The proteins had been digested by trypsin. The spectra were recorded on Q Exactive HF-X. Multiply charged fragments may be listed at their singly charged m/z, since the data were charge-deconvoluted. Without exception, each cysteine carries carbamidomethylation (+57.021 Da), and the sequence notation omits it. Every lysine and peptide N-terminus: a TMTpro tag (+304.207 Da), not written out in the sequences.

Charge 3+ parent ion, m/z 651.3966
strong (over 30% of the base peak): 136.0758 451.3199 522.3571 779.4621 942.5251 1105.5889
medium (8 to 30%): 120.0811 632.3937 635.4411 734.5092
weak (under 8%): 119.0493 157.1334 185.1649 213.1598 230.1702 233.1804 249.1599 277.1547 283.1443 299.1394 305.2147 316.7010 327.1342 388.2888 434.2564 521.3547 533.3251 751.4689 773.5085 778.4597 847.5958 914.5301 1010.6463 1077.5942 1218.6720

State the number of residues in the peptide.
11 amino acid residues.

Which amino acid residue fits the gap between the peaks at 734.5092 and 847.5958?
The match is leucine or isoleucine (L/I): gap 113.0866, residue mass 113.0841.

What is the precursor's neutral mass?
1951.168 Da = 3 × (m/z − 1.00728).

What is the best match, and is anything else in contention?
EVVFYYLVLAK
Match confidence: 99%

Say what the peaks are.
451.3199 y1 +K
522.3571 y2 +A
635.4411 y3 +L
734.5092 y4 +V
847.5958 y5 +L
434.2564 b1 +E
533.3251 b2 +V
632.3937 b3 +V
779.4621 b4 +F
942.5251 b5 +Y
1105.5889 b6 +Y
1218.6720 b7 +L
751.4689 a4
914.5301 a5
1077.5942 a6
185.1649 LV-CO internal
213.1598 LV internal
249.1599 YL-CO internal
277.1547 YL internal
299.1394 YY-CO internal
327.1342 YY internal
120.0811 Imm-F
136.0758 Imm-Y
305.2147 intact tag

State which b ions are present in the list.
b1, b2, b3, b4, b5, b6 and b7.

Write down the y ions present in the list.
y1, y2, y3, y4 and y5.